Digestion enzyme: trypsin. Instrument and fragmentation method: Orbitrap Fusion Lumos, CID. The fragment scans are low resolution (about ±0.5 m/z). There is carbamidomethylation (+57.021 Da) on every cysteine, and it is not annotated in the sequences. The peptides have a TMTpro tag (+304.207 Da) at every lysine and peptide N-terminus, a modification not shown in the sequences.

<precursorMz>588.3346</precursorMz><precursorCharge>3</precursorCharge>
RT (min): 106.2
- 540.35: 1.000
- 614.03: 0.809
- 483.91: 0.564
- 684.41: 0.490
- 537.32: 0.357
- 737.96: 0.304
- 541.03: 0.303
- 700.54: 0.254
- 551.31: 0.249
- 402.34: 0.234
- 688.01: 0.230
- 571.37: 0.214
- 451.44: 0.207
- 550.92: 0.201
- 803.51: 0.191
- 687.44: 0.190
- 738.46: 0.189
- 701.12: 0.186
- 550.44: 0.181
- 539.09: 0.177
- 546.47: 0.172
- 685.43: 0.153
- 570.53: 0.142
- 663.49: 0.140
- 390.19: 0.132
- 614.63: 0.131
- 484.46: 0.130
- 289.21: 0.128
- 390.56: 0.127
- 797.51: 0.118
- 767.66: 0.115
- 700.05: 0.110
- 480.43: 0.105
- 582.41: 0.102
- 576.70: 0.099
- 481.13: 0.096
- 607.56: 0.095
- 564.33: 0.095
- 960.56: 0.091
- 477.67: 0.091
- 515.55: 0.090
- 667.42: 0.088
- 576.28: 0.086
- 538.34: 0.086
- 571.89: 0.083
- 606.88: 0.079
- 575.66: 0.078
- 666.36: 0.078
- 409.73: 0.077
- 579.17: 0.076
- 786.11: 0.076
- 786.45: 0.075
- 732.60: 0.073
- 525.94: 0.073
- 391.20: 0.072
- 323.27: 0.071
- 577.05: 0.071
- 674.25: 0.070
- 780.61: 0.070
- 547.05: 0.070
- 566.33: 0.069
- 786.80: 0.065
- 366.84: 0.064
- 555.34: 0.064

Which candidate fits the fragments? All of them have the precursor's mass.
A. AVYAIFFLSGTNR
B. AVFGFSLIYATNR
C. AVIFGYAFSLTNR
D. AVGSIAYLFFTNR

Option D, AVGSIAYLFFTNR.

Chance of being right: 90%
Fragment matches:
- y(2), 289.21
- y(3), 390.19
- b(6)++, 402.34
- y(7)++, 481.13
- b(7)++, 483.91
- y(4), 537.32
- y(4) M+1, 538.34
- b(8)++, 540.35
- prec-H2O+++, 582.41
- b(9)++, 614.03
- y(5)-H2O, 666.36
- y(5)-NH3, 667.42
- y(5), 684.41
- y(5) M+1, 685.43
- b(10)++, 687.44
- b(5), 732.60
- b(11)++, 737.96
- b(12)-H2O++, 786.11
- y(6), 797.51
- b(6), 803.51
- y(7), 960.56